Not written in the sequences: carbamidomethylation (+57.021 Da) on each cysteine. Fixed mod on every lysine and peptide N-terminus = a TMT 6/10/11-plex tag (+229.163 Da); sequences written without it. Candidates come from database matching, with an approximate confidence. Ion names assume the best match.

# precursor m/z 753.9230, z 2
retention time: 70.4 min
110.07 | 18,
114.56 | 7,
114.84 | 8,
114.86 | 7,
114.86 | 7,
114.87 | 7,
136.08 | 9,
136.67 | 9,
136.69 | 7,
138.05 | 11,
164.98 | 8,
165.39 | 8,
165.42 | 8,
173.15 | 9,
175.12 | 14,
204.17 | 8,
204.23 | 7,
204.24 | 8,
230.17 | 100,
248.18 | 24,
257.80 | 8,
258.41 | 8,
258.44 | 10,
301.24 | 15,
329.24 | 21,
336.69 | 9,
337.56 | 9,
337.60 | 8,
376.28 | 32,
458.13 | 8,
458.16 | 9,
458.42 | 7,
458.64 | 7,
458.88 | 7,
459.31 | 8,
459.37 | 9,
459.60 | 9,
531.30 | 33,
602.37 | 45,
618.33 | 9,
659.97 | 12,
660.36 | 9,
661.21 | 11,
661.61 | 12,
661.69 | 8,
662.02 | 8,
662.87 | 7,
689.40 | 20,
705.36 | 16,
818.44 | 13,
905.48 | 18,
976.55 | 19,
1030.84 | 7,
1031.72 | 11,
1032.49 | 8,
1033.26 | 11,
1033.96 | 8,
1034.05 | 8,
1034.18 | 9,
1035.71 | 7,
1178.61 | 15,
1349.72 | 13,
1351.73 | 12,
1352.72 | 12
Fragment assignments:
376.28: y1
602.37: y3
689.40: y4
976.55: y7
1178.61: y9
329.24: b1
531.30: b3
618.33: b4
705.36: b5
818.44: b6
905.48: b7
301.24: a1
230.17: intact tag
Match: VSDSSLSPEK, probability 0.99
Elemental formula: C59[13C]8H113N13[15N]2O23
Precursor mass error: -1.9 ppm
From protein: Telomere-associated protein RIF1 (Rif1, Q6PR54)
Protein positions: 1677-1686
Organism: Mus musculus
Measured neutral mass: 1505.831 Da

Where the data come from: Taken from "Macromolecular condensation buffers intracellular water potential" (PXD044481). The sample was obtained from Mus musculus. Conditions of this sample: material: primary lung fibroblasts; tmt channels: control, hypoosmotic, hyperosmotic, low temperature, high temperature (duplicates) mixed in one run. Enzymatic digestion was performed using trypsin. Fragmentation was carried out by HCD, with Q Exactive as the instrument.